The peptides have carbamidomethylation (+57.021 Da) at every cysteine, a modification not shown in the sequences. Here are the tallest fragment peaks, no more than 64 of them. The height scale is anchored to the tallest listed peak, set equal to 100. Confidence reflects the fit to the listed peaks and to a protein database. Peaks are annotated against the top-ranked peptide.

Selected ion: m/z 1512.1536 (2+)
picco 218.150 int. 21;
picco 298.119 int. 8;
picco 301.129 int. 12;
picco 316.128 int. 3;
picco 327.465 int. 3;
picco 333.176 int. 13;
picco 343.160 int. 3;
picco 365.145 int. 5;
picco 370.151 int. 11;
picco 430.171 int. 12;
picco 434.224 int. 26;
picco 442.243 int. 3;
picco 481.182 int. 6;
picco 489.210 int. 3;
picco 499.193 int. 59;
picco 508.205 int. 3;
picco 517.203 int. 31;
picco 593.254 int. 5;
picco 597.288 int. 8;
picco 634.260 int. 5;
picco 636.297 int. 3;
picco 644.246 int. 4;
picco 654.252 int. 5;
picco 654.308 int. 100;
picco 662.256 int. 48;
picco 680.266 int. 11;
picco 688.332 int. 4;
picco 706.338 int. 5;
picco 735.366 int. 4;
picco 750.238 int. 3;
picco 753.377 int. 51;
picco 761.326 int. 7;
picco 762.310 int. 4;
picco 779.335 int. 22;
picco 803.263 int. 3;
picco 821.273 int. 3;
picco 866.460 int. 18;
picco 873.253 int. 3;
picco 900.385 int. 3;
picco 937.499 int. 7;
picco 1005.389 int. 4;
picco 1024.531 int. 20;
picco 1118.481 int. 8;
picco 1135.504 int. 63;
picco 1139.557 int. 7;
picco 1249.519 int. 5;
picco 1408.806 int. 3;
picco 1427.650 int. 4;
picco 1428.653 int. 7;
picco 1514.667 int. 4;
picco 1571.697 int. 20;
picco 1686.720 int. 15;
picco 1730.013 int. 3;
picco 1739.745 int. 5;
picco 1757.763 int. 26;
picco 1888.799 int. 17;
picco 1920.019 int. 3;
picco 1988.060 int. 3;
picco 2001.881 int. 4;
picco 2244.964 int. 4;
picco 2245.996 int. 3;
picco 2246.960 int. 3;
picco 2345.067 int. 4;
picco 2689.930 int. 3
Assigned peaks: 218.150: y2, 298.119: b2-H2O, 301.129: int. WN, 316.128: b2, 333.176: y3, 343.160: int. VEN, 365.145: int. NSY, 430.171: b3, 434.224: y4, 489.210: a4, 499.193: b4-H2O, 517.203: b4, 597.288: y5, 636.297: y6-H2O, 654.308: y6, 662.256: b5-H2O, 680.266: b5, 735.366: y7-H2O, 753.377: y7, 761.326: b6-H2O, 762.310: b6-NH3, 779.335: b6, 866.460: y8, 937.499: y9, 1005.389: b8-NH3, 1024.531: y10, 1118.481: b9-NH3, 1135.504: b9, 1139.557: y11, 1249.519: b10-NH3, 1427.650: y13, 1428.653: y13 iso1, 1514.667: y14, 1571.697: y15, 1686.720: y16, 1739.745: y17-H2O, 1757.763: y17, 1888.799: y18, 2001.881: y19, 2244.964: y21
Interpretation: [Acetyl]-SWNSYVENLMADGSCQDSAIVGYTDAK [0.99]
Modifications: acetylation on the N-terminus | Intensity explained: 88% | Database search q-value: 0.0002 | Source protein: Profilin (pfn2, A0A671Z4F9) | Location: 2-28 | Species: Sparus aurata | Measured neutral mass: 3022.293 Da

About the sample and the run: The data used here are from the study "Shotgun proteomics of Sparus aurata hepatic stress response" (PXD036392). Sample: Sparus aurata. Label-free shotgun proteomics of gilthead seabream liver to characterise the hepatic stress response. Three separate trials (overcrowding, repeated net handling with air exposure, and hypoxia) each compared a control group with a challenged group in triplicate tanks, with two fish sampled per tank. Recorded for this sample: material: liver; trial: net handling; time: 45 days. The digest was prepared with trypsin. Acquired on Q Exactive.